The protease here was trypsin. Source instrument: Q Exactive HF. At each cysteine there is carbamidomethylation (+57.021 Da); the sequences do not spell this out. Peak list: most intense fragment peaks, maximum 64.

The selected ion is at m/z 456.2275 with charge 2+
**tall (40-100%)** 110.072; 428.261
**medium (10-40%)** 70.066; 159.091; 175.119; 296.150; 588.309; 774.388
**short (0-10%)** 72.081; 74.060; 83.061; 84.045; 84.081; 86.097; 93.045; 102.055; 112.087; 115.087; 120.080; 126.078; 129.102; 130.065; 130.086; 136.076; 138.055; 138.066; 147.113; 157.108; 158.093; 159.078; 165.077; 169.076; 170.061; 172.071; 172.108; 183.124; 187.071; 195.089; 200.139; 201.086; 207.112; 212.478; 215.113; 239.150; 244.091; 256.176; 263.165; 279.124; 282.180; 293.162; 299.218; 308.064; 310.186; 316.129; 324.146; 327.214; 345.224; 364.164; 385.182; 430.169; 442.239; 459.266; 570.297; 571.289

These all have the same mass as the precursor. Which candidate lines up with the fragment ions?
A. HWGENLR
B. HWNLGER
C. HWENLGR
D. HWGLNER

C. Per candidate, the matched b and y ions number 4 for A, 4 for B, 6 for C and 4 for D.

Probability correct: 99%
Interpreted peaks: 175.119 (y1); 345.224 (y3); 459.266 (y4); 588.309 (y5); 774.388 (y6); 324.146 (b2); 157.108 (y1-H2O); 158.093 (y1-NH3); 215.113 (y2-NH3); 327.214 (y3-H2O); 442.239 (y4-NH3); 570.297 (y5-H2O); 296.150 (a2); 244.091 (EN internal); 316.129 (WE internal); 430.169 (WEN internal); 84.045 (immonium E-H2O); 86.097 (immonium L/I); 102.055 (immonium E); 110.072 (immonium H); 112.087 (immonium R-NH3); 159.091 (immonium W)